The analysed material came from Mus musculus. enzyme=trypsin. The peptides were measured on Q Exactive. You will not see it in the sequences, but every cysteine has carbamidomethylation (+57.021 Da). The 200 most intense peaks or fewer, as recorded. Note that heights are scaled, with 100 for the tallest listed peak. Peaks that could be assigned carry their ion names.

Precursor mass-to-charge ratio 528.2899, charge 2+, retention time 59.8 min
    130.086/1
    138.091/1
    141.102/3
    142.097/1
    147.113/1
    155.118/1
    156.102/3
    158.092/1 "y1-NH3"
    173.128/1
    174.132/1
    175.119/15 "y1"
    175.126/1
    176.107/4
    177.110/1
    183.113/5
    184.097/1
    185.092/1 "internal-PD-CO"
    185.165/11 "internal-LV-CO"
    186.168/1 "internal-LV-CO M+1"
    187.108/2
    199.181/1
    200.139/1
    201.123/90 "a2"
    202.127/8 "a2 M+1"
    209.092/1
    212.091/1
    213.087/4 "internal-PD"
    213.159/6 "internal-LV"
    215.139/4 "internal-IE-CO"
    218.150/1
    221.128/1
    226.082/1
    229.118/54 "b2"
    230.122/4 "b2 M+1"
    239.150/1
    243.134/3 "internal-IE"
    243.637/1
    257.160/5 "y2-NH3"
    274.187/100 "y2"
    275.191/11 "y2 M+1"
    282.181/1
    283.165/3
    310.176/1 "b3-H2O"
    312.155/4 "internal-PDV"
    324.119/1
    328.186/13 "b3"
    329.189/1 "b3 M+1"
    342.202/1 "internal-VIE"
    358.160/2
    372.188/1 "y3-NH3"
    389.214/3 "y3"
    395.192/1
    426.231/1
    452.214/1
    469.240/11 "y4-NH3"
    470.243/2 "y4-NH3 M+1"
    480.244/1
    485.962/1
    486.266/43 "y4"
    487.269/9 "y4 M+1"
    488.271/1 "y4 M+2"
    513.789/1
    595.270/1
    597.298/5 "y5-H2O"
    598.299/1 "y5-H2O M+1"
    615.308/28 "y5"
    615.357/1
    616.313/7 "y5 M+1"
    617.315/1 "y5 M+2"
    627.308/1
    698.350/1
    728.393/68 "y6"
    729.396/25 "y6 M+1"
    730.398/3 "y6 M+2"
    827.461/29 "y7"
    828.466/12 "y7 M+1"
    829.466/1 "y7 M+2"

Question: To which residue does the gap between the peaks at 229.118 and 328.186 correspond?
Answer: The two peaks differ by 99.068; this matches valine (V), residue mass 99.068.

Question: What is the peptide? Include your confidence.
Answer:
#1 DLVIEPDVR (confidence 99%)

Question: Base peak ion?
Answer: At m/z 274.187 the ion is y2, which denotes the last 2 residues (VR), charge 1+.

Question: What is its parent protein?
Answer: Titin (Ttn, A2ASS6), residues 25014 to 25022; the same sequence is also encoded elsewhere (other genes: 1).

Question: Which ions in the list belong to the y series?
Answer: y1, y2, y3, y4, y5, y6 and y7.

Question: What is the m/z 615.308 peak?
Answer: m/z 615.308, ion y5, the last 5 residues (EPDVR), charge 1+.